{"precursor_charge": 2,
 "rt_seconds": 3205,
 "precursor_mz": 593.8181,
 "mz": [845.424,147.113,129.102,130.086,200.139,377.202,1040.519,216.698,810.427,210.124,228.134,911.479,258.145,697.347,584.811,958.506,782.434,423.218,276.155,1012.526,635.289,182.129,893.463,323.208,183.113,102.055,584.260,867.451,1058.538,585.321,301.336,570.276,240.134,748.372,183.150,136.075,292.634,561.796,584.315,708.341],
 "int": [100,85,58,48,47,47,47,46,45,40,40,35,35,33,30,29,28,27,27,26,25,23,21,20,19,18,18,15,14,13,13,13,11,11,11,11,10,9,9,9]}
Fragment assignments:
y1 +K 147.11
y2 +E 276.16
y3 +T 377.20
b5 584.26
b5++ 292.63
b6 +I 697.35
b7 +I 810.43
b8 +T 911.48
b9 +E 1040.52
y1-H2O 129.10
y1-NH3 130.09
y2-H2O 258.15
b8-H2O 893.46
a7 782.43
a9 1012.53
precursor-H2O++ 584.81
E immonium 102.06
Sequences that fit:
* (pyro)-QCVNRIITEK (prob. 0.98)
Modifications: cyclisation to pyroglutamate on the N-terminus | Molecular formula: C50H87N15O16S | Theoretical neutral mass: 1185.6176 Da | Error: +3.4 ppm | Share of listed intensity explained: 52% | Bond coverage: 5 of 9 | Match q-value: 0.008 | From protein: Succinyl-CoA:3-ketoacid coenzyme A transferase 1, mitochondrial (Oxct1, Q9D0K2) | Location: 464-473 | Organism: Mus musculus

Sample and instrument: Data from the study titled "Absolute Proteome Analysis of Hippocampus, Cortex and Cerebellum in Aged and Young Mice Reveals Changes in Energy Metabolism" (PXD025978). Sample organism: Mus musculus. The sample: strain: C57BL/10J; extract: SDS lysate, MED FASP LysC and trypsin digest. Cleavage enzyme: trypsin. Peptides were fragmented with HCD and the spectra were recorded on Q Exactive HF.